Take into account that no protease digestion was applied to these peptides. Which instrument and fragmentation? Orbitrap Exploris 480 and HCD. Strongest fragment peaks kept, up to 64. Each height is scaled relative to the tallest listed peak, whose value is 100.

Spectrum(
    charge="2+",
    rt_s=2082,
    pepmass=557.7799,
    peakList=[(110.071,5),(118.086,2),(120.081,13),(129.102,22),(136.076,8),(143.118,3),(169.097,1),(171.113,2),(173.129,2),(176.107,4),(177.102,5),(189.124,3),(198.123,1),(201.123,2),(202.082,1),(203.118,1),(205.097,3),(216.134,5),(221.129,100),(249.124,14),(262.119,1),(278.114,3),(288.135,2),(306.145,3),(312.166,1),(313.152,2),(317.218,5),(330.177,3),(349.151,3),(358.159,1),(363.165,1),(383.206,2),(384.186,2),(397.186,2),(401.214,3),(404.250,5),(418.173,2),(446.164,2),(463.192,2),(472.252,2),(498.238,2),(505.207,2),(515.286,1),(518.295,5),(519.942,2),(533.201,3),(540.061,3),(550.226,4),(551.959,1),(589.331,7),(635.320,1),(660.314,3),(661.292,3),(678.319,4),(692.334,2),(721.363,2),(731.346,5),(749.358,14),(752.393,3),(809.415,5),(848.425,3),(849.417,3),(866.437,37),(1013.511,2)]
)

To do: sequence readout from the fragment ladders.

The 2+ precursor ion, m/z 557.7799, has neutral mass 1113.545 Da.

y ladder from the C-terminus, baseline water + proton = 19.018:
y1 118.086: +99.068 = V
y2 189.124: +71.038 = A
y3 317.218: +128.094 = K
y4 404.250: +87.032 = S
y5 518.295: +114.045 = N
y6 589.331: +71.036 = A
y7 752.393: +163.062 = Y
y8 809.415: +57.022 = G
y9 866.437: +57.022 = G
y10 1013.511: +147.074 = F
Spacing between the final y ion and MH+: 101.04 = T

b ions: N-terminus first, starting mass one proton (1.007):
b2 249.124: +248.117 = a gap (could be F + T, in either order)
b3 306.145: +57.021 = G
b4 363.165: +57.020 = G

Sequence matched: TFGGYANSKAV (theoretical mass 1113.545 Da).

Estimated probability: 0.99
Fragment annotation:
m/z 118.086: y1 +V
m/z 189.124: y2 +A
m/z 317.218: y3 +K
m/z 404.250: y4 +S
m/z 518.295: y5 +N
m/z 589.331: y6 +A
m/z 752.393: y7 +Y
m/z 809.415: y8 +G
m/z 866.437: y9 +G
m/z 1013.511: y10 +F
m/z 249.124: b2 +TF
m/z 306.145: b3 +G
m/z 363.165: b4 +G
m/z 171.113: y2-H2O
m/z 848.425: y9-H2O
m/z 849.417: y9-NH3
m/z 288.135: b3-H2O
m/z 221.129: a2
m/z 177.102: internal FG-CO
m/z 198.123: internal SK-H2O
m/z 202.082: internal NS
m/z 205.097: internal FG
m/z 216.134: internal SK
m/z 262.119: internal FGG
m/z 278.114: internal GGY
m/z 312.166: internal NSK-H2O
m/z 330.177: internal NSK
m/z 349.151: internal YAN
m/z 401.214: internal ANSK
m/z 120.081: immonium F
m/z 136.076: immonium Y